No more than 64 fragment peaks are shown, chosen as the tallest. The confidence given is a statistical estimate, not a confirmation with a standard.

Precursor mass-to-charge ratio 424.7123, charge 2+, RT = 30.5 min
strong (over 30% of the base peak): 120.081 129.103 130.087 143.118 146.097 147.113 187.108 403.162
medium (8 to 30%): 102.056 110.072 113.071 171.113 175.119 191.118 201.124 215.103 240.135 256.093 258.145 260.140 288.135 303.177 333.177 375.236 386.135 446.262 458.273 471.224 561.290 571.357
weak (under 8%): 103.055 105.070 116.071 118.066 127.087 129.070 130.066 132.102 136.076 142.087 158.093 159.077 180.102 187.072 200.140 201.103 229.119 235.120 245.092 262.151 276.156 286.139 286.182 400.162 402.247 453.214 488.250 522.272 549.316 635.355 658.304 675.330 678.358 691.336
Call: (+26.02)-FNDLGEK
Posterior probability: 0.90
Alternatives: n/a
Mass error: +2.9 ppm
Bond coverage: 6 of 6
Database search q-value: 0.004
Source protein: Albumin (ALB, P35747)
Organism: Equus caballus
Neutral mass: 847.410 Da
Order not shown by the fragments: none
Assignments: immonium E = 102.056; immonium F = 120.081; y1-H2O = 129.103; y1-NH3 = 130.087; int(LG-CO) = 143.118; a1 = 146.097; y1 = 147.113; int(GE-CO) = 159.077; int(LG) = 171.113; int(GE) = 187.072; int(DL-CO) = 201.124; int(DL) = 229.119; y2-H2O = 258.145; a2 = 260.140; y2 = 276.156; int(DLG) = 286.139; b2 = 288.135; y3 = 333.177; b3-NH3 = 386.135; b3 = 403.162; y4 = 446.262; y5 = 561.290; y6-NH3 = 658.304; y6 = 675.330

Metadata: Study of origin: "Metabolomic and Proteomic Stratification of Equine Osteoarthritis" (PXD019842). The sample originates from Equus caballus. Conditions of this sample: material: synovial fluid; extract: native (no depletion). The enzyme used for digestion was trypsin. Tandem mass spectra were obtained on Q Exactive.